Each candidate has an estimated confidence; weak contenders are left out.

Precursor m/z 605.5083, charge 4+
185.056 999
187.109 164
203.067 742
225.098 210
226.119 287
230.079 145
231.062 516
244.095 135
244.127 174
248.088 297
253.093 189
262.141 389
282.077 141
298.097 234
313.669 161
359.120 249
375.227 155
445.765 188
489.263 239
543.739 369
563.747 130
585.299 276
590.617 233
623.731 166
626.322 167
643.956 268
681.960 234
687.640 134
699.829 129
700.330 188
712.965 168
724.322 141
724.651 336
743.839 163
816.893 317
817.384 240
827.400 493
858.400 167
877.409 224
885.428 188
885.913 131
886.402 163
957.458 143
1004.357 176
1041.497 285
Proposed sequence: DDQMC[+57.0215]HSFNDKDVSNHNLDK
Certainty: very strong, 99%
Mods: carbamidomethylation on C5 | Matched intensity: 55% | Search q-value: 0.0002 | Neutral mass: 2418.004 Da
Peak annotations: 203.067 = a2, 231.062 = b2, 827.400 = y7, 262.141 = y2, 816.893 = y14²⁺, 1041.497 = y9, 585.299 = y10²⁺, 643.956 = y16³⁺, 359.120 = b3, 489.263 = y4, 298.097 = internal C[+57.0215]H, 590.617 = y15³⁺, 225.098 = internal HS, 885.428 = y15²⁺, 700.330 = y12²⁺ 13C, 244.127 = y2-H2O, 626.322 = y5, 187.109 = internal VS, 313.669 = y5²⁺, 375.227 = y3, 230.079 = internal ND, 244.095 = internal DQ, 687.640 = y17³⁺, 699.829 = y12²⁺

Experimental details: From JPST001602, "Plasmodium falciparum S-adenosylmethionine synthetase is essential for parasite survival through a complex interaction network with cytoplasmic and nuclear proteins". The sample: organism: Plasmodium falciparum; strain: NF54; extract: streptavidin pull-down of biotinylated proteins; method: nanoLC-MS/MS Orbitrap Exploris 480 DDA positive mode. The proteins had been digested by trypsin. Ions fragmented via HCD.